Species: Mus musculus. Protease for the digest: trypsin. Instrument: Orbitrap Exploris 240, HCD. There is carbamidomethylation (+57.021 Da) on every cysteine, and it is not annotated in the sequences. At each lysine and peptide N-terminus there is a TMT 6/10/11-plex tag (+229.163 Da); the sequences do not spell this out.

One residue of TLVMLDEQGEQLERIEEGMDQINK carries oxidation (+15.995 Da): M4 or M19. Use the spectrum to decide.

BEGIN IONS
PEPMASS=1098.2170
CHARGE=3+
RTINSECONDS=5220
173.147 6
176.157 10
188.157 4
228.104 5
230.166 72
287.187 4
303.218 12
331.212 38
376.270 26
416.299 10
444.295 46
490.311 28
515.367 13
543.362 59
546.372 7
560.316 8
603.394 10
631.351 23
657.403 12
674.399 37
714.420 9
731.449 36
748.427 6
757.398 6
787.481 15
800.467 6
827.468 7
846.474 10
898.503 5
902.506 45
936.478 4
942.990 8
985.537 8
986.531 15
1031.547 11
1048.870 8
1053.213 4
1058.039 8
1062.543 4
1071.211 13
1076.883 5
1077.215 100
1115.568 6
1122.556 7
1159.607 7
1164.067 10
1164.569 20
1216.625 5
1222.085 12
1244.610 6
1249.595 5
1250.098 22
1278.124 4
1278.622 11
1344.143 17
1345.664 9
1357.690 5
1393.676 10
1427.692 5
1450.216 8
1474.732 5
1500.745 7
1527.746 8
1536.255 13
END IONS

M19 bears the modification, and the peptide is TLVMLDEQGEQLERIEEGM(ox)DQINK. There is a fit between b4 at 674.399, b5 at 787.481 and b6 at 902.506 and M19, and none between b4 at 674.399, b5 at 787.481 and b6 at 902.506 and M4.

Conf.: secure
Ions assigned:
376.270 → y1
490.311 → y2
603.394 → y3
731.449 → y4
846.474 → y5
331.212 → b1
444.295 → b2
543.362 → b3
674.399 → b4
787.481 → b5
902.506 → b6
1031.547 → b7
1159.607 → b8
1216.625 → b9
1345.664 → b10
936.478 → b14++
714.420 → y4-NH3
986.531 → y7-CH4SO
1115.568 → y8-CH4SO
1244.610 → y9-CH4SO
1357.690 → y10-CH4SO
303.218 → a1
416.299 → a2
515.367 → a3
1076.883 → precursor-CH4SO+++
230.166 → tag ion